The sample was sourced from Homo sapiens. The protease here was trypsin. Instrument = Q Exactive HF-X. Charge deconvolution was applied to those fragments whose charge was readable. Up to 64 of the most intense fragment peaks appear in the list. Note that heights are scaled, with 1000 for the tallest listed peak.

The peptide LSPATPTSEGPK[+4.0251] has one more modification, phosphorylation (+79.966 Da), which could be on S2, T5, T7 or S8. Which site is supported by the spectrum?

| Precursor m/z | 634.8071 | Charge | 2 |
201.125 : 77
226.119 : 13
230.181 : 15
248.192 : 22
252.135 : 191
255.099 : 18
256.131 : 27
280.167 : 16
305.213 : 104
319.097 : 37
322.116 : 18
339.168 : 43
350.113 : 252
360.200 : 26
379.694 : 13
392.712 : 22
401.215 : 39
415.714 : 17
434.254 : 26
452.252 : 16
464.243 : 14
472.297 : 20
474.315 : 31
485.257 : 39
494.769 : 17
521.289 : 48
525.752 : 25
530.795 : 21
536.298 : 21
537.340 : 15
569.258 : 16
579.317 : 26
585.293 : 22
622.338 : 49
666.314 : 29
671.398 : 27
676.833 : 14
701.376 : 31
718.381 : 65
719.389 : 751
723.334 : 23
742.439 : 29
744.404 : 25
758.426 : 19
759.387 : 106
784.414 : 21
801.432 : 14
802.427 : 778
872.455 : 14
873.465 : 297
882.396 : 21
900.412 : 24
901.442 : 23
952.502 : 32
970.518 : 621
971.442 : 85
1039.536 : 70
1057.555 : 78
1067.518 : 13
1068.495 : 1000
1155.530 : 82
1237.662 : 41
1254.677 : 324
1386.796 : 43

When tested against y7^2+ at 360.200, y6 at 622.338 and y7 at 719.389, the placement at T5 holds and the placement at T7 does not. What is seen for b2 at 201.125, y9 at 971.442 and y10 at 1068.495 fits T5 and does not fit S2. A modification at T5 accounts for y5 at 521.289, y6 at 622.338 and y7 at 719.389, whereas one at S8 does not. The modified site is T5, giving LSPAT[+79.9663]PTSEGPK[+4.0251].

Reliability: firm, 99%
Fragment annotation:
201.13,b2
230.18,y2-H2O
248.19,y2
256.13,int. SPA
280.17,b3-H2O
305.21,y3
350.11,int. PAT[+79.9663]
360.20,y7^2+
434.25,y4
452.25,b5-H3PO4
521.29,y5
525.75,y10-H2O^2+
569.26,y11-H2O^2+
622.34,y6
701.38,y7-H2O
719.39,y7
802.43,y8-H3PO4
873.47,y9-H3PO4
882.40,y8-H2O
900.41,y8
970.52,y10-H3PO4
971.44,y9
1057.56,y11-H3PO4
1068.50,y10
1155.53,y11